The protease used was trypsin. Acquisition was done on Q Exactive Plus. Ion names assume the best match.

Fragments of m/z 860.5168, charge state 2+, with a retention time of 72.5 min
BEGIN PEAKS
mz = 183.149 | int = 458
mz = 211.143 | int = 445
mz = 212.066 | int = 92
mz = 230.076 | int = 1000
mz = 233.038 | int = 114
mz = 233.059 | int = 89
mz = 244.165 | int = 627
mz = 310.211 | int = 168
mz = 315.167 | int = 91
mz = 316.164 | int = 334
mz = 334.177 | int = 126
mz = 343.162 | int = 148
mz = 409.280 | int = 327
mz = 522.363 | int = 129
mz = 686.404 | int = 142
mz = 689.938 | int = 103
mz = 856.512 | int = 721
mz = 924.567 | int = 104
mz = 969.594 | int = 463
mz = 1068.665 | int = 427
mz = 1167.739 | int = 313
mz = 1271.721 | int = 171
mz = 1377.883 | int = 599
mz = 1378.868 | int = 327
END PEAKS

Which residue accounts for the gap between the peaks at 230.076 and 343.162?
Peak-to-peak difference 113.086; matches leucine or isoleucine (L/I), residue mass 113.084.

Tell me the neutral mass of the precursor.
Taking the proton mass 1.00728 off the m/z and then multiplying by 2 gives 1719.019 Da.

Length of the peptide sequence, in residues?
16 residues long.

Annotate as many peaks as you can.
* 244.165 = y2
* 686.404 = y6
* 856.512 = y8
* 969.594 = y9
* 1068.665 = y10
* 1167.739 = y11
* 1377.883 = y13
* 230.076 = b2
* 343.162 = b3
* 212.066 = b2-H2O
* 315.167 = a3
* 183.149 = int LP-CO
* 211.143 = int LP
* 310.211 = int PIV
* 409.280 = int PIVV
* 522.363 = int PIVVI

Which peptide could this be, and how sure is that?
DNLPIVVIGLTLLDPK - 99%

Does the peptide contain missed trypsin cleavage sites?
It has none.

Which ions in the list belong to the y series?
y2, y6, y8, y9, y10, y11 and y13.